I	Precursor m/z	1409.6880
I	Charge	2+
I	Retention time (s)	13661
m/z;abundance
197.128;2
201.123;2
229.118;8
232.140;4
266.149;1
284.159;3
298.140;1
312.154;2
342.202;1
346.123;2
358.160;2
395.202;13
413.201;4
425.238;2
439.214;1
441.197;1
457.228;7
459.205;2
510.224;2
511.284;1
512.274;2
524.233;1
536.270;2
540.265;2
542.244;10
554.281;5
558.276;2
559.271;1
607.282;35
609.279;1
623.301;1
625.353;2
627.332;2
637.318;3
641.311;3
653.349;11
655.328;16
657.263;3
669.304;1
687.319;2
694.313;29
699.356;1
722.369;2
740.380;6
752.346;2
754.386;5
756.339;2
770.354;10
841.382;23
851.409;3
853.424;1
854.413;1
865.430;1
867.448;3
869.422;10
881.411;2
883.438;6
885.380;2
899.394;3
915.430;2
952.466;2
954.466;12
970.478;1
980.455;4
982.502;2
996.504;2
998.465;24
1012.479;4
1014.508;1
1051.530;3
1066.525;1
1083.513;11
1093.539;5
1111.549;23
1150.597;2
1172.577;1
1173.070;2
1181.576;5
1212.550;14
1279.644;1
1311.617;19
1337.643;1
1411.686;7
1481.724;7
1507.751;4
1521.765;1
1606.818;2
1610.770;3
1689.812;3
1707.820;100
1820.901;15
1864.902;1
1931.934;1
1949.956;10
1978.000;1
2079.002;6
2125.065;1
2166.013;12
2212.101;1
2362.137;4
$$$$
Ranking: {"VELDPVSEELPEAVVEEIFSPDYGR": "confident, 99%"}
Modified residues: none
Chemical formula: C126H192N28O45
Theoretical neutral mass: 2817.3596 Da
Precursor mass error: +0.6 ppm
Order not shown by the fragments: V1-E2, A13-V14, G24-R25
Peak assignments: 197.128 int PV | 201.123 a_2 | 229.118 b_2 | 232.140 y_2 | 266.149 int PVS-H2O | 284.159 int PVS | 298.140 int PEA | 312.154 int DPV | 342.202 b_3 | 346.123 int SEE | 358.160 int ELD | 395.202 y_3 | 413.201 int PVSE | 425.238 int LDPV | 439.214 b_4-H2O | 457.228 b_4 | 459.205 int SEEL | 510.224 y_4 | 536.270 b_5-H2O | 542.244 int PVSEE | 554.281 b_5 | 607.282 y_5 | 625.353 a_6 | 653.349 b_6 | 655.328 int PVSEEL | 694.313 y_6 | 722.369 b_7-H2O | 740.380 b_7 | 841.382 y_7 | 851.409 b_8-H2O | 854.413 y_15 2+ | 869.422 b_8 | 954.466 y_8 | 980.455 b_9-H2O | 998.465 b_9 | 1083.513 y_9 | 1093.539 b_10-H2O | 1111.549 b_10 | 1172.577 y_21-H2O 2+ | 1173.070 y_21-NH3 2+ | 1181.576 y_21 2+ | 1212.550 y_10 | 1311.617 y_11 | 1337.643 b_12 | 1481.724 y_13 | 1507.751 b_14 | 1606.818 b_15 | 1610.770 y_14 | 1689.812 y_15-H2O | 1707.820 y_15 | 1820.901 y_16 | 1864.902 b_17 | 1931.934 y_17-H2O | 1949.956 y_17 | 1978.000 b_18 | 2079.002 y_18 | 2125.065 b_19 | 2166.013 y_19 | 2212.101 b_20 | 2362.137 y_21

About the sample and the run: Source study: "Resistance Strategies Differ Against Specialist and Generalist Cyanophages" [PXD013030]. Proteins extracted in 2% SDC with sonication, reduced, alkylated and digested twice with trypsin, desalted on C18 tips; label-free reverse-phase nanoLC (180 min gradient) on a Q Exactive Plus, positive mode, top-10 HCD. The sample: organism: Synechococcus; treatment: cyanophage infection. Digest: trypsin. Peptides were fragmented with HCD.